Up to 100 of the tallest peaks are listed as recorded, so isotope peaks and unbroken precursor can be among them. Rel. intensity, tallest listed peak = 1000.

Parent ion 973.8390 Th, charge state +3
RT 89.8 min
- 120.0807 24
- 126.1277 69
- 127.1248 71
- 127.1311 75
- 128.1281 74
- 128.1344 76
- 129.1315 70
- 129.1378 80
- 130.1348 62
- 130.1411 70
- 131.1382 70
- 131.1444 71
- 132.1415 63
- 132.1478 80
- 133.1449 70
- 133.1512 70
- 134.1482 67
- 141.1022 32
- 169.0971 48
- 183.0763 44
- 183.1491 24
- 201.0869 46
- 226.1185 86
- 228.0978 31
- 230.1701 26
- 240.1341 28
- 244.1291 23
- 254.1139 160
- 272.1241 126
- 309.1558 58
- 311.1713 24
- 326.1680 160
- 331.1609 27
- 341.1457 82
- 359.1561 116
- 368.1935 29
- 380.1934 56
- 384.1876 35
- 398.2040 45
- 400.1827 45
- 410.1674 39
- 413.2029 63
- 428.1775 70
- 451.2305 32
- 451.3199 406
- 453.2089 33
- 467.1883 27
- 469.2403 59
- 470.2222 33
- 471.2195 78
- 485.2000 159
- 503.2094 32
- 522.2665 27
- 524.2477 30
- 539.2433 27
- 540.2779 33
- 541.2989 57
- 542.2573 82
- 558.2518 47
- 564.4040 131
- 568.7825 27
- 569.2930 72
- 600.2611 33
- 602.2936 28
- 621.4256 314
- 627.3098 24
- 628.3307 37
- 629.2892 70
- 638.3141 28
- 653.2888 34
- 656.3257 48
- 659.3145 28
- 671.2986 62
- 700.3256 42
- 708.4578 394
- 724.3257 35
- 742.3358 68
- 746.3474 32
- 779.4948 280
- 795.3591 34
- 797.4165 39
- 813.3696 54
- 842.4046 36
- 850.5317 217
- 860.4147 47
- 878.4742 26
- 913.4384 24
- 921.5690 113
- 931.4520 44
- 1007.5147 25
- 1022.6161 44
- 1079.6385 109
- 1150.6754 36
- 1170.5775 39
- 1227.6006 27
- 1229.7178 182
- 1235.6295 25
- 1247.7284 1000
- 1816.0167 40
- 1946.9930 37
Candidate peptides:
1) [Acetyl]-ASASSGPAAAGFSPLDSGVPAGTAAASGIK[TMTpro] 99%
Modifications: acetylation on the N-terminus and a TMTpro tag on K30
Precursor mass error: +0.2 ppm
Explained intensity: 79%
Stretches of unproven order: A1-S2, S5-G6, G11-S13, P14-V19
Annotation:
  451.3199 y1
  564.4040 y2
  621.4256 y3
  708.4578 y4
  779.4948 y5
  850.5317 y6
  921.5690 y7
  1022.6161 y8
  1079.6385 y9
  1150.6754 y10
  1247.7284 y11
  1816.0167 y17
  201.0869 b2
  272.1241 b3
  359.1561 b4
  503.2094 b6
  600.2611 b7
  671.2986 b8
  742.3358 b9
  813.3696 b10
  1229.7178 y11-H2O
  183.0763 b2-H2O
  254.1139 b3-H2O
  341.1457 b4-H2O
  428.1775 b5-H2O
  485.2000 b6-H2O
  653.2888 b8-H2O
  724.3257 b9-H2O
  795.3591 b10-H2O
  244.1291 a3
  331.1609 a4
  141.1022 int PA-CO
  169.0971 int PA
  226.1185 int GPA
  240.1341 int PAA
  311.1713 int PAAA
  368.1935 int PAAAG
  398.2040 int PAGTA
  413.2029 int SPLD
  469.2403 int PAGTAA
  470.2222 int PLDSG
  569.2930 int PLDSGV
  120.0807 Imm-F
  126.1277 reporter ion
  127.1248 reporter ion
  127.1311 reporter ion
  128.1281 reporter ion
  128.1344 reporter ion
  129.1315 reporter ion
  129.1378 reporter ion
  130.1348 reporter ion
  130.1411 reporter ion
  131.1382 reporter ion
  131.1444 reporter ion
  132.1415 reporter ion
  132.1478 reporter ion
  133.1449 reporter ion
  133.1512 reporter ion
  134.1482 reporter ion

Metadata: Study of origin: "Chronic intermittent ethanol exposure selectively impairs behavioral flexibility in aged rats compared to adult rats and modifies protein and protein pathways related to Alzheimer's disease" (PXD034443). The biological material was derived from Rattus norvegicus. The sample: material: hippocampus; time: young adult (8 weeks old at start); tmt mix: ethanol gavage and water gavage rats; fraction: 21. Digested with trypsin. The mass spectrometer was Q Exactive HF.